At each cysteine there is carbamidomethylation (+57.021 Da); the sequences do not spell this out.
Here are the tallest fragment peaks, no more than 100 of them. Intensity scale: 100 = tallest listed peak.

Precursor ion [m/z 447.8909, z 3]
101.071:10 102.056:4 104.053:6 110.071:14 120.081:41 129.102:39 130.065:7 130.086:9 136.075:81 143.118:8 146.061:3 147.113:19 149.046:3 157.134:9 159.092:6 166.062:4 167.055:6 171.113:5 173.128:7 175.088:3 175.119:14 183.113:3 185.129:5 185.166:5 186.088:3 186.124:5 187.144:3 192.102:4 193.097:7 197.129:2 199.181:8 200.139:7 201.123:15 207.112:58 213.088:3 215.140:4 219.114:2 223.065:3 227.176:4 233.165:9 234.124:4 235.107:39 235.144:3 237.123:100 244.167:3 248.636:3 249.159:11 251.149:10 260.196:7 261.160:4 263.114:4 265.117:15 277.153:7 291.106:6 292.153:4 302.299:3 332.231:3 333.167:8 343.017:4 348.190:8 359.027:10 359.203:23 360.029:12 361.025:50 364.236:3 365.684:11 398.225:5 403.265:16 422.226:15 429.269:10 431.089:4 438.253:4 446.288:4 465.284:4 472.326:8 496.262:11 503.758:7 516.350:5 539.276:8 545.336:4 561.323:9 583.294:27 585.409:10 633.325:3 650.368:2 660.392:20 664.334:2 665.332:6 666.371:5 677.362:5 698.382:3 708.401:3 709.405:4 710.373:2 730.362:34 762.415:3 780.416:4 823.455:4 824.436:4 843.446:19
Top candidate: TYAYLFSHPSR - secure, 99%
PTMs: none
Elemental formula: C63H88N16O17
Error: -0.3 ppm
Explained intensity: 40%
Bonds covered: 8 of 10
From protein: Bile salt-activated lipase (CEL, P19835)
Location: 433-443
Order not fixed by the main ion series: T1-Y2, P9-S10
Assigned peaks: 237.123 a2, 136.075 immonium Y, 120.081 immonium F, 730.362 y6, 583.294 y5, 359.203 y3, 843.446 y7, 265.117 b2, 422.226 y7++, 175.119 y1, 110.071 immonium H, 496.262 y4, 365.684 y6++, 539.276 y9++, 348.190 int(AYL), 503.758 y8++, 292.153 y5++, 248.636 y4++

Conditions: Proteins were subjected to digestion with trypsin.